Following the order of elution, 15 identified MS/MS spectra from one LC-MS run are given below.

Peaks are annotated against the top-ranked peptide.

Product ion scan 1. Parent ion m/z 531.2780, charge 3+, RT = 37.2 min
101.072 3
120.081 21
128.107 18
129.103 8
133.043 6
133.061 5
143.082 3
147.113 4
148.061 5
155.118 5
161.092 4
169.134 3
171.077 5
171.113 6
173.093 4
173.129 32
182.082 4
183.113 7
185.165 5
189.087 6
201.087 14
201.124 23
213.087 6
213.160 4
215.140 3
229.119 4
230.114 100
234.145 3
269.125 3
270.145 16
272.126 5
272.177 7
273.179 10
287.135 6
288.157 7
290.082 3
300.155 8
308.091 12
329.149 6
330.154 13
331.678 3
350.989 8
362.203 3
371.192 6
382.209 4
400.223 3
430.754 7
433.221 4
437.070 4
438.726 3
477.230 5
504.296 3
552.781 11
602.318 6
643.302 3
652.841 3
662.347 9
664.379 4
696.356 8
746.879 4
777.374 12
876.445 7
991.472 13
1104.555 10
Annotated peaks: 101.072 -> Q immonium; 129.103 -> y1-H2O; 147.113 -> y1; 161.092 -> int TS-CO; 171.077 -> int TS-H2O; 173.093 -> y3-NH3++; 173.129 -> a2; 183.113 -> b2-H2O; 185.165 -> int VL-CO; 189.087 -> int TS; 201.124 -> b2; 213.160 -> int VL; 229.119 -> int LD; 230.114 -> y4-H2O++; 234.145 -> y2; 270.145 -> b3-H2O; 272.126 -> int VDG; 288.157 -> b3; 331.678 -> y6++; 362.203 -> y3; 371.192 -> b4-H2O; 400.223 -> int VDGK; 438.726 -> y8++; 477.230 -> y4; 552.781 -> y10++; 602.318 -> y11++; 652.841 -> y12++; 662.347 -> y6; 696.356 -> y13++; 746.879 -> y14++; 777.374 -> y7; 876.445 -> y8; 991.472 -> y9; 1104.555 -> y10
Rank 1: VTSTVLDVDGKDQSK
Match confidence: almost certain, 99%
Formula: C66H114N18O27 | Protein: S1 motif domain-containing protein (AXG93_4080s1040, A0A176VUZ3) | Protein positions: 549-563

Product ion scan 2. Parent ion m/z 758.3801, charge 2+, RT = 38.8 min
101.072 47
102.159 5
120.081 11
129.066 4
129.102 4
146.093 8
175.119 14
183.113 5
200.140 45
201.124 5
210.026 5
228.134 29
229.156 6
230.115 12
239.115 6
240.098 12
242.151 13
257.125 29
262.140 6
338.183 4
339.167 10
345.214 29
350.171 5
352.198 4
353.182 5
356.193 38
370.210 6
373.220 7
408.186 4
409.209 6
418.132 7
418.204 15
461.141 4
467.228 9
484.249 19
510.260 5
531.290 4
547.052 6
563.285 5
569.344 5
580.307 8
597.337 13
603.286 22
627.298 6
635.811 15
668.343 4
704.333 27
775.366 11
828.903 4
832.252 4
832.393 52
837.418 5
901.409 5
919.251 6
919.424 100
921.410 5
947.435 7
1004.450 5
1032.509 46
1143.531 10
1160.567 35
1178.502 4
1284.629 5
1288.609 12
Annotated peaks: 101.072 -> Q immonium; 129.066 -> int GA; 175.119 -> y1; 183.113 -> int LS-H2O; 200.140 -> a2; 201.124 -> int LS; 228.134 -> b2; 230.115 -> int GAT; 242.151 -> int LQ; 257.125 -> int QQ; 338.183 -> b3-H2O; 339.167 -> b3-NH3; 356.193 -> b3; 370.210 -> int LQQ; 408.186 -> y9-NH3++; 418.204 -> y4; 467.228 -> b4-NH3; 484.249 -> b4; 569.344 -> a5; 580.307 -> b5-NH3; 597.337 -> b5; 603.286 -> y6; 635.811 -> y13-H2O++; 704.333 -> y7; 775.366 -> y8; 832.393 -> y9; 901.409 -> y10-H2O; 919.424 -> y10; 1032.509 -> y11; 1143.531 -> y12-NH3; 1160.567 -> y12
Rank 1: NLQQLSGATGQGGER
Match confidence: almost certain, 99%
Formula: C60H102N22O24 | Protein: Uncharacterized protein (AXG93_1335s1110, A0A176W683) | Protein positions: 443-457

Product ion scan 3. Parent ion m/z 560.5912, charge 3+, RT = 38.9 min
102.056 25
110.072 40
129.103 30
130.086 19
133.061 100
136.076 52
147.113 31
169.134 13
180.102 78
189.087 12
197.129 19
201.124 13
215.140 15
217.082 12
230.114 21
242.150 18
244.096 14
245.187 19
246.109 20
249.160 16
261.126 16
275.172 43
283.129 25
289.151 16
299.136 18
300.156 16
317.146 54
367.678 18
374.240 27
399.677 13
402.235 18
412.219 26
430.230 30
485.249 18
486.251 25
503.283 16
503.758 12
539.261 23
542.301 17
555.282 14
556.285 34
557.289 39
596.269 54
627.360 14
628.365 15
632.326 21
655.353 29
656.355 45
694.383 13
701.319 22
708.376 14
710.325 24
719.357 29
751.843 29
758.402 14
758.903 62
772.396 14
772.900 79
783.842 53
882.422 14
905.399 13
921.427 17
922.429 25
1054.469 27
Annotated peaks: 102.056 -> E immonium; 110.072 -> H immonium; 129.103 -> y1-H2O; 130.086 -> y1-NH3; 136.076 -> Y immonium; 147.113 -> y1; 197.129 -> b2-CH4SO; 201.124 -> y2-NH3; 261.126 -> b2; 275.172 -> y3; 374.240 -> y4; 399.677 -> b7++; 486.251 -> y5-NH3; 503.283 -> y5; 539.261 -> parent-CH4SO+++; 596.269 -> y11++; 632.326 -> y6; 701.319 -> y13-H2O++; 710.325 -> y13++; 719.357 -> y7; 751.843 -> y14-CH4SO++; 783.842 -> y14++; 882.422 -> y8; 1054.469 -> y10
Rank 1: LM(+15.99)EVHGDYSEEVGAK
Match confidence: almost certain, 99%
Formula: C71H110N18O27S

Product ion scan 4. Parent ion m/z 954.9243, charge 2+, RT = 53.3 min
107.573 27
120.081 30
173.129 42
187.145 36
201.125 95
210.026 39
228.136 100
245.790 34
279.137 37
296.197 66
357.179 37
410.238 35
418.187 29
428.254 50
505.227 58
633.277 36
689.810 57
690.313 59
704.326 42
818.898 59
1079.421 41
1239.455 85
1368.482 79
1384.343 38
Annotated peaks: 173.129 -> a2; 201.125 -> b2; 228.136 -> int IN; 296.197 -> b3-H2O; 357.179 -> int NLE; 410.238 -> b4-H2O; 428.254 -> b4; 505.227 -> y4; 633.277 -> y5; 704.326 -> y6; 1079.421 -> y9; 1239.455 -> y10
Rank 1: VTINLEC(+57.02)TNC(+57.02)AQNDEK
Match confidence: highly likely, 90%
Formula: C75H125N23O31S2 | Protein: Large ribosomal subunit protein bL33c (rpl33, A0A2Z6DT71) | Protein positions: 9-24

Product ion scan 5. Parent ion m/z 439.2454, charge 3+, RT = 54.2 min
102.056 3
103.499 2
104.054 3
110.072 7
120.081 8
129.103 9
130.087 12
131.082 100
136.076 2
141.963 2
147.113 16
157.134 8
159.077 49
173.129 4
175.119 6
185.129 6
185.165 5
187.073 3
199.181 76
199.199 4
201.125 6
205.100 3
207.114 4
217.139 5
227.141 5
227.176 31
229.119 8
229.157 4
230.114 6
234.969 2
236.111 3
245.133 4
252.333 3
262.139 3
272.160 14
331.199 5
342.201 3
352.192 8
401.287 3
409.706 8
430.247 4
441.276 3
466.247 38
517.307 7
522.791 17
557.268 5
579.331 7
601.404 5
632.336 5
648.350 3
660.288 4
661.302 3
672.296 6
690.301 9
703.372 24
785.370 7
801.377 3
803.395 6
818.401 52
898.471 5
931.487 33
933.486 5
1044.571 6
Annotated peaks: 129.103 -> y1-H2O; 130.087 -> y1-NH3; 131.082 -> a2; 147.113 -> y1; 157.134 -> int AL-CO; 159.077 -> b2; 185.129 -> int AL; 187.073 -> int DA; 199.181 -> int LL-CO; 201.125 -> int LD-CO; 227.176 -> int LL; 229.119 -> int LD; 262.139 -> y2; 272.160 -> b3; 342.201 -> int LLD; 352.192 -> y6++; 409.706 -> y7++; 466.247 -> y8++; 517.307 -> y4; 522.791 -> y9++; 579.331 -> y10++; 632.336 -> y5; 703.372 -> y6; 801.377 -> y7-NH3; 818.401 -> y7; 931.487 -> y8; 1044.571 -> y9
Rank 1: SALLLDADRVDK
Match confidence: almost certain, 99%
Formula: C56H98N16O20 | Protein: 50S ribosomal protein L31 (AXG93_167s1390, A0A176WNA1) | Protein positions: 89-100

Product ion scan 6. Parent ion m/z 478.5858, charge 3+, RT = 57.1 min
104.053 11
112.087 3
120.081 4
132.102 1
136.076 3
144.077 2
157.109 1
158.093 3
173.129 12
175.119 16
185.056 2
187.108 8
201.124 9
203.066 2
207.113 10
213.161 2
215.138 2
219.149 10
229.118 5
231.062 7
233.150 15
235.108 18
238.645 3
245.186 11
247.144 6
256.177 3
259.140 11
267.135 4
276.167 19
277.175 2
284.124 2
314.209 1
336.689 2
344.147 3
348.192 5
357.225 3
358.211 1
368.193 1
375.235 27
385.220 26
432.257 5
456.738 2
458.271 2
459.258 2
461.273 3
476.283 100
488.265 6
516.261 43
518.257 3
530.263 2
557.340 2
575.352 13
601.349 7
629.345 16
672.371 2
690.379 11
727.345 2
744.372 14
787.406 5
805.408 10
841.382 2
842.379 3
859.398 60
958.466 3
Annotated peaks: 104.053 -> M immonium; 112.087 -> R-NH3 immonium; 120.081 -> b2-NH3++; 157.109 -> y1-H2O; 158.093 -> y1-NH3; 173.129 -> int VT-CO; 175.119 -> y1; 201.124 -> int VT; 203.066 -> int DD-CO; 229.118 -> int VE; 231.062 -> int DD; 238.645 -> y4++; 256.177 -> b2; 259.140 -> y2-NH3; 276.167 -> y2; 336.689 -> y6-H2O++; 344.147 -> int LDD; 357.225 -> a3; 358.211 -> y3-NH3; 368.193 -> b3-NH3; 375.235 -> y3; 385.220 -> b3; 458.271 -> y4-H2O; 459.258 -> y4-NH3; 476.283 -> y4; 488.265 -> a4; 516.261 -> b4; 530.263 -> b9++; 557.340 -> y5-H2O; 575.352 -> y5; 601.349 -> a5; 629.345 -> b5; 672.371 -> y6-H2O; 690.379 -> y6; 727.345 -> b6-NH3; 744.372 -> b6; 805.408 -> y7; 841.382 -> b7-H2O; 842.379 -> b7-NH3; 859.398 -> b7; 958.466 -> b8
Rank 1: RVEMLDDVTVTR
Match confidence: almost certain, 99%
Formula: C59H104N18O21S | Protein: Large ribosomal subunit protein uL6 alpha-beta domain-containing protein (AXG93_1913s1940, A0A176WLA8) | Protein positions: 126-137

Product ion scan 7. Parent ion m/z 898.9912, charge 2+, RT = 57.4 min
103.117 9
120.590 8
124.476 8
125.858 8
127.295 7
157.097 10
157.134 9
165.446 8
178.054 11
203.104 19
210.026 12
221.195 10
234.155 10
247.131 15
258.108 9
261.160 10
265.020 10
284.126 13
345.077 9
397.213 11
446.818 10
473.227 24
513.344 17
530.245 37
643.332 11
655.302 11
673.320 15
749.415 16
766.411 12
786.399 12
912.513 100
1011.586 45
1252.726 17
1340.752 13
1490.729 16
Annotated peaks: 157.097 -> b2; 258.108 -> int GEA; 513.344 -> y5; 655.302 -> b8-H2O; 673.320 -> b8; 786.399 -> b9; 912.513 -> y9; 1011.586 -> y10; 1252.726 -> y13
Rank 1: VGEATSGAIVPSQSPAVVK
Match confidence: highly likely, 90%
Formula: C78H133N21O27

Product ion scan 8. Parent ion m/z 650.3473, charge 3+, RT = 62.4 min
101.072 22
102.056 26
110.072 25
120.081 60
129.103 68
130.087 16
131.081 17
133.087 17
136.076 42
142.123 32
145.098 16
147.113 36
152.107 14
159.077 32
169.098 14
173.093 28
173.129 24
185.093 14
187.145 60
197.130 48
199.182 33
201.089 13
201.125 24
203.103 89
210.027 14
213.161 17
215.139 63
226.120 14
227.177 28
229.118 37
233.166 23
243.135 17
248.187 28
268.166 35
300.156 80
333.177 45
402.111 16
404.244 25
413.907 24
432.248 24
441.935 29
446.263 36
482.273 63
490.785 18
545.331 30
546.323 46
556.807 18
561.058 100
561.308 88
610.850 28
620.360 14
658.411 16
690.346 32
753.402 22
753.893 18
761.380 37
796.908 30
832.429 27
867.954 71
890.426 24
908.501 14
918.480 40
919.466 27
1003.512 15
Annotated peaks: 102.056 -> E immonium; 129.103 -> y1-H2O; 130.087 -> y1-NH3; 136.076 -> Y immonium; 147.113 -> y1; 187.145 -> a2; 197.130 -> b2-H2O; 215.139 -> b2; 268.166 -> b3-H2O; 300.156 -> int IGE; 333.177 -> y3; 446.263 -> y4; 545.331 -> y5; 658.411 -> y6; 753.402 -> y14++; 796.908 -> y15++; 832.429 -> y16++; 867.954 -> y17++; 908.501 -> y8; 918.480 -> y18++
Rank 1: LTAASGPDKEASYIVIGEK
Match confidence: almost certain, 99%
Formula: C86H141N21O30

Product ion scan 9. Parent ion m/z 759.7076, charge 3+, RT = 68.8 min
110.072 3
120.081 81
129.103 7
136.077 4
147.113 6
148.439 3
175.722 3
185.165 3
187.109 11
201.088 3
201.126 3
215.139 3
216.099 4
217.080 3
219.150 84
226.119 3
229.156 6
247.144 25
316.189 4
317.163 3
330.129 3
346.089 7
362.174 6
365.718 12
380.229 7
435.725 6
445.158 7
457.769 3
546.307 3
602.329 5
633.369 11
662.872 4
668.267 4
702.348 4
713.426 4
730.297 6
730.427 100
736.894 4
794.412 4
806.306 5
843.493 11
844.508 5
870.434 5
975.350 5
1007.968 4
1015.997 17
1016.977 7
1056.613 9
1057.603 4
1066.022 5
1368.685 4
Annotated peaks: 120.081 -> F immonium; 129.103 -> y1-H2O; 147.113 -> y1; 201.088 -> int EA; 216.099 -> int NT; 219.150 -> a2; 247.144 -> b2; 330.129 -> int VDD; 346.089 -> int DDD; 362.174 -> b3; 365.718 -> y7++; 380.229 -> int PPGK; 445.158 -> int VDDD; 633.369 -> y6; 662.872 -> y14-H2O++; 730.427 -> y7; 806.306 -> b7; 843.493 -> y8; 1015.997 -> y20++; 1056.613 -> y11; 1066.022 -> b21++
Rank 1: FVDDDVDEANTGGVIPPGKGFK
Match confidence: highly likely, 90%
Formula: C101H153N25O35 | Protein: Uncharacterized protein (AXG93_424s1050, A0A176WDR9) | Protein positions: 170-191

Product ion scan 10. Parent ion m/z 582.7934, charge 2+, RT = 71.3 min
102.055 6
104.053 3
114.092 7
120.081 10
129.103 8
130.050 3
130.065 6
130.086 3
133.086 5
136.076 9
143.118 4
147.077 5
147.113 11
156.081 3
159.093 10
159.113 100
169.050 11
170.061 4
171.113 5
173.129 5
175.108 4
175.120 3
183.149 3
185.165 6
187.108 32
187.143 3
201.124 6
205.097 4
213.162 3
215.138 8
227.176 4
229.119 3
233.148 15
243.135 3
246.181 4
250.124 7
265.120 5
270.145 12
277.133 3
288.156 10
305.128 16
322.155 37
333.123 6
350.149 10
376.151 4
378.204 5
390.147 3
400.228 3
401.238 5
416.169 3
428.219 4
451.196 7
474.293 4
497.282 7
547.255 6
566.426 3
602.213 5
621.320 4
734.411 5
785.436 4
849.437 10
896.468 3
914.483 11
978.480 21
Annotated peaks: 102.055 -> E immonium; 104.053 -> M immonium; 129.103 -> y1-H2O; 130.086 -> y1-NH3; 147.113 -> y1; 159.113 -> a2; 187.108 -> b2; 246.181 -> y2; 288.156 -> a3; 376.151 -> int DLM(+15.99); 474.293 -> y4; 734.411 -> y6; 785.436 -> y7-CH4SO; 849.437 -> y7; 914.483 -> y8-CH4SO; 978.480 -> y8
Rank 1: SVEDLM(+15.99)DLVK
Match confidence: almost certain, 99%
Formula: C49H85N11O19S

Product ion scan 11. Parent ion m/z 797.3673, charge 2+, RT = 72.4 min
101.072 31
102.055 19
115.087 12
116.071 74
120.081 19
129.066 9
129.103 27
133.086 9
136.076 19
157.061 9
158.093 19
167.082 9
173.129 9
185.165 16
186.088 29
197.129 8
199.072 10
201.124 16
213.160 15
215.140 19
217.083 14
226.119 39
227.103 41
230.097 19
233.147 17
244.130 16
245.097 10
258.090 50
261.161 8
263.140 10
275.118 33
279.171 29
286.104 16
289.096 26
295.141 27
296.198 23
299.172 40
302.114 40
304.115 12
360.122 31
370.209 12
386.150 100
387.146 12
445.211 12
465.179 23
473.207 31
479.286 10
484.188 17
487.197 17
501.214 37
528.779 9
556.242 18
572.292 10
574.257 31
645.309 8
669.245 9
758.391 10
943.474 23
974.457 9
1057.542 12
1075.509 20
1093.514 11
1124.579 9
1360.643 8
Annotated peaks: 101.072 -> Q immonium; 116.071 -> y1; 136.076 -> Y immonium; 185.165 -> a2; 213.160 -> b2; 226.119 -> y2-H2O; 227.103 -> y2-NH3; 244.130 -> y2; 360.122 -> int PM(+15.99)D; 386.150 -> y3-H2O; 473.207 -> int PM(+15.99)DI; 484.188 -> y4-NH3; 487.197 -> int TPC(+57.02)Q; 501.214 -> y4; 574.257 -> int PM(+15.99)DIT; 1075.509 -> b10-H2O
Rank 1: VLGSYPM(+15.99)DITPC(+57.02)QP
Match confidence: highly likely, 90%
Formula: C69H108N16O23S2

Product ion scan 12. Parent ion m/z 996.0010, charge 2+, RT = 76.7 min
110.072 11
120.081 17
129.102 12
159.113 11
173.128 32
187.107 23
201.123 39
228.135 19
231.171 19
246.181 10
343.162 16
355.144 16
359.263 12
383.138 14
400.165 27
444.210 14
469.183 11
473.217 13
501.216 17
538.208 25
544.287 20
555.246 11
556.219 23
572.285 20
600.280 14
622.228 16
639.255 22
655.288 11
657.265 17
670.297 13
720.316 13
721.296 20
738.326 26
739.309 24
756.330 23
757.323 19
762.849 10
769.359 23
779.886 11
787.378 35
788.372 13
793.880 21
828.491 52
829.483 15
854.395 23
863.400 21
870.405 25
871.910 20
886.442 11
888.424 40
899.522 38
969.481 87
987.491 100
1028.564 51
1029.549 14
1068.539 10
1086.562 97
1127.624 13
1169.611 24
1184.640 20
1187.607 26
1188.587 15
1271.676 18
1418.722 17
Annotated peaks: 120.081 -> F immonium; 129.102 -> y1-H2O; 228.135 -> b2; 246.181 -> y2; 343.162 -> b3; 359.263 -> y3; 444.210 -> b4; 555.246 -> b5-H2O; 556.219 -> b5-NH3; 720.316 -> b6; 828.491 -> y8; 899.522 -> y9; 987.491 -> parent-NH3++; 1028.564 -> y10; 1127.624 -> y11; 1184.640 -> y12; 1271.676 -> y13
Rank 1: LNDTEFSGVEAPASDVIVK
Match confidence: almost certain, 99%
Formula: C87H139N21O32

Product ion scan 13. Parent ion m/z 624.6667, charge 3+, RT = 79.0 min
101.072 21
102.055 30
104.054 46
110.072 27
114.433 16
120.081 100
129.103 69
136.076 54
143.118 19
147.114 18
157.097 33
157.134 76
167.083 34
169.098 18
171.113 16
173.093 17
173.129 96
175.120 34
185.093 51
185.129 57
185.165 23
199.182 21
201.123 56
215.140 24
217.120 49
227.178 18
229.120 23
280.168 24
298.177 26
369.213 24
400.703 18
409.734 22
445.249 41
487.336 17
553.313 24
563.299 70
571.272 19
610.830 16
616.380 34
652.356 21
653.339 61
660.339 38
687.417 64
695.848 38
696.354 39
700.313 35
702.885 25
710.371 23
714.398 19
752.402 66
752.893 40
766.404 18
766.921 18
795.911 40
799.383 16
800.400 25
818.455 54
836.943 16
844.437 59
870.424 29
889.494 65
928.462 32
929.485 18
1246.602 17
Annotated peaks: 102.055 -> E immonium; 104.054 -> M immonium; 157.134 -> a2; 175.120 -> y1; 185.129 -> b2; 280.168 -> int PSL-H2O; 298.177 -> int PSL; 369.213 -> b4; 409.734 -> y7++; 445.249 -> y8++; 487.336 -> y4; 563.299 -> y16+++; 571.272 -> int PSLASD; 616.380 -> y5; 660.339 -> y12++; 687.417 -> y6; 695.848 -> y13++; 696.354 -> y13++ iso1; 752.402 -> y14++; 795.911 -> y15++; 818.455 -> y7; 844.437 -> y16++; 889.494 -> y8
Rank 1: IAPSLASDEVAMAEAIKR
Match confidence: almost certain, 99%
Formula: C80H138N22O27S | Protein: Uncharacterized protein (AXG93_3818s1140, A0A176VK20) | Protein positions: 54-71

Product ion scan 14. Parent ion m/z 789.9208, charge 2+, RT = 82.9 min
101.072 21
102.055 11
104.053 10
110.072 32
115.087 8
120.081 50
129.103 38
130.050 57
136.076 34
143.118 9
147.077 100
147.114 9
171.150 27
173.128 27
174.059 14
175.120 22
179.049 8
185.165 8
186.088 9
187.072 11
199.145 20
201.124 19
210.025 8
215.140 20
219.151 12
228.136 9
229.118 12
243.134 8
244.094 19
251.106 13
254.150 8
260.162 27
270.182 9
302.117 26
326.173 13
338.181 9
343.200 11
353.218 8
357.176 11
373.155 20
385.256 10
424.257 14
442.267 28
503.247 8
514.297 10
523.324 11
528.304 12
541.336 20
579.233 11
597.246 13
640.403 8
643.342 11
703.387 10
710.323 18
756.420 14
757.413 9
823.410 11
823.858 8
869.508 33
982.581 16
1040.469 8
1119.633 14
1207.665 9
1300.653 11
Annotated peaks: 101.072 -> Q immonium; 102.055 -> E immonium; 104.053 -> M immonium; 110.072 -> H immonium; 174.059 -> b1; 175.120 -> y1; 302.117 -> b2; 338.181 -> int SHL; 373.155 -> b3; 385.256 -> y3; 514.297 -> y4; 579.233 -> b5-H2O; 597.246 -> b5; 643.342 -> y5; 703.387 -> y12++; 710.323 -> b6; 756.420 -> y6; 823.410 -> b7; 869.508 -> y7; 982.581 -> y8; 1119.633 -> y9
Rank 1: (+42.01)-MQASHLLLEEPIR
Match confidence: almost certain, 99%
Formula: C69H115N19O21S

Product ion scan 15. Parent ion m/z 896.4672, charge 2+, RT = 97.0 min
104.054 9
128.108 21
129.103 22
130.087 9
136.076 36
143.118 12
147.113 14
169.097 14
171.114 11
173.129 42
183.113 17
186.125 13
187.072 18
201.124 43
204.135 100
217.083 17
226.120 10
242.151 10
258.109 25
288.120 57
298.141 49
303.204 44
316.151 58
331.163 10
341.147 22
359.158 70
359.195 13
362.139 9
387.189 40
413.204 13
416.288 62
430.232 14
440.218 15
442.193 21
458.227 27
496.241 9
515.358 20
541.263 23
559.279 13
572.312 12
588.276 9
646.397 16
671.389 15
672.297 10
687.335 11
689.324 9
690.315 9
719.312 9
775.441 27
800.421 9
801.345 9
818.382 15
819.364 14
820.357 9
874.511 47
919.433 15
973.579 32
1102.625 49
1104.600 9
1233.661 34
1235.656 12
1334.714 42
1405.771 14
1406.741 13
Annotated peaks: 104.054 -> M immonium; 129.103 -> y1-H2O; 130.087 -> y1-NH3; 147.113 -> y1; 173.129 -> a2; 183.113 -> b2-H2O; 186.125 -> y2-H2O; 187.072 -> int DA; 201.124 -> b2; 204.135 -> y2; 217.083 -> int TD; 258.109 -> int DAA; 288.120 -> int TDA; 298.141 -> b3-H2O; 303.204 -> y3; 316.151 -> b3; 359.158 -> int TDAA; 359.195 -> a4; 362.139 -> int TME; 387.189 -> b4; 416.288 -> y4; 430.232 -> a5; 440.218 -> b5-H2O; 458.227 -> b5; 515.358 -> y5; 541.263 -> b6-H2O; 559.279 -> b6; 646.397 -> y6; 690.315 -> b7; 775.441 -> y7; 801.345 -> b8-H2O; 819.364 -> b8; 874.511 -> y8; 973.579 -> y9; 1102.625 -> y10; 1233.661 -> y11; 1334.714 -> y12
Rank 1: VTDAATMEVVEMVLVGK
Match confidence: almost certain, 99%
Formula: C77H134N18O26S2 | Protein: acetylglutamate kinase (AXG93_2752s1960, A0A176VTP7) | Protein positions: 152-168

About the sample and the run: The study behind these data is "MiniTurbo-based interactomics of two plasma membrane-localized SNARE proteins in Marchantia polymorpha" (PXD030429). Organism(s): Marchantia polymorpha. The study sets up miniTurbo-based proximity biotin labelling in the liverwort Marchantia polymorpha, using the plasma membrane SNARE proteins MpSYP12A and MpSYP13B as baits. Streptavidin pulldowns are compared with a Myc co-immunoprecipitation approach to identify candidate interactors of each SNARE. Proteins were digested with trypsin. Acquisition: HCD on Q Exactive.